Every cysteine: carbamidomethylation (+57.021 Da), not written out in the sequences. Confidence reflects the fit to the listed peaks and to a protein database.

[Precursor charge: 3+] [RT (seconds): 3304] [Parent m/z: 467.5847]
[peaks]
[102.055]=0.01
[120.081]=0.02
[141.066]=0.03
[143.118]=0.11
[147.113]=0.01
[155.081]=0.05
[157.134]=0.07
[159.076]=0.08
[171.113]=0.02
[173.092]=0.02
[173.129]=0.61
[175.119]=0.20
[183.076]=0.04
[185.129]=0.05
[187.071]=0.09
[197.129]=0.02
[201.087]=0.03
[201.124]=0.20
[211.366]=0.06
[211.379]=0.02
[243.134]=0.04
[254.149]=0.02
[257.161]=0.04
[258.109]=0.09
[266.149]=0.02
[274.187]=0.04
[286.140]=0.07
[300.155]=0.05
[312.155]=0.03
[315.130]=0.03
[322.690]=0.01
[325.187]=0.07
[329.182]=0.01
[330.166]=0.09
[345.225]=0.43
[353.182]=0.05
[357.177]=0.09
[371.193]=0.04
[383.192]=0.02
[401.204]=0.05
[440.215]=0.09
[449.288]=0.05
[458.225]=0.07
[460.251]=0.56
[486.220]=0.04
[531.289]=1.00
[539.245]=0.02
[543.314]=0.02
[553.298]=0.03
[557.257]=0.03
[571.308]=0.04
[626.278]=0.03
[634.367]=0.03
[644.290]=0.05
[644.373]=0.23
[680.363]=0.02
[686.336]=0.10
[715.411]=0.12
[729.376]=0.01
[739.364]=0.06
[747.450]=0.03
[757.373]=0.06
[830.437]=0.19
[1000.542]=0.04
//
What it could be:
1. SLEAGIN(+0.98)ALADAVR | 0.99
Modifications: deamidation on N7 | Elemental formula: C59H101N17O22 | Monoisotopic mass: 1399.7307 Da | Precursor mass error: +1.1 ppm | Species: Synechocystis sp. | Observed mass: 1399.732 Da | Order not shown by the fragments: S1-L2
Matched peaks: 175.119 [y1]; 274.187 [y2]; 345.225 [y3]; 460.251 [y4]; 531.289 [y5]; 266.149 [y5^2+]; 644.373 [y6]; 322.690 [y6^2+]; 715.411 [y7]; 830.437 [y8]; 1000.542 [y10]; 201.124 [b2]; 330.166 [b3]; 401.204 [b4]; 458.225 [b5]; 571.308 [b6]; 686.336 [b7]; 757.373 [b8]; 257.161 [y2-NH3]; 312.155 [b3-H2O]; 383.192 [b4-H2O]; 440.215 [b5-H2O]; 553.298 [b6-H2O]; 739.364 [b8-H2O]; 173.129 [a2]; 543.314 [a6]; 729.376 [a8]; 143.118 [int(GI-CO)]; 157.134 [int(AL-CO)]; 159.076 [int(N(+0.98)A-CO)]; 171.113 [int(GI)]; 173.092 [int(EA-CO)]; 183.076 [int(EA-H2O)]; 185.129 [int(AL)]; 187.071 [int(N(+0.98)A)]; 201.087 [int(EA)]; 243.134 [int(LE)]; 258.109 [int(EAG)]; 286.140 [int(GIN(+0.98))]; 300.155 [int(IN(+0.98)A)]; 357.177 [int(AGIN(+0.98))]; 371.193 [int(LEAG)]; 102.055 [imm. E]

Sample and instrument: The specimen is from Synechocystis sp. PCC 6803 substr. GT-I. Sample details: strain: PCC 6803 substrain GT-I; material: cells; medium: BG-11; setting: turbidostat photobioreactor, artificial day-night light regime, 7% CO2. The digest was prepared with trypsin. Spectra were acquired by HCD fragmentation; the instrument was Q Exactive HF.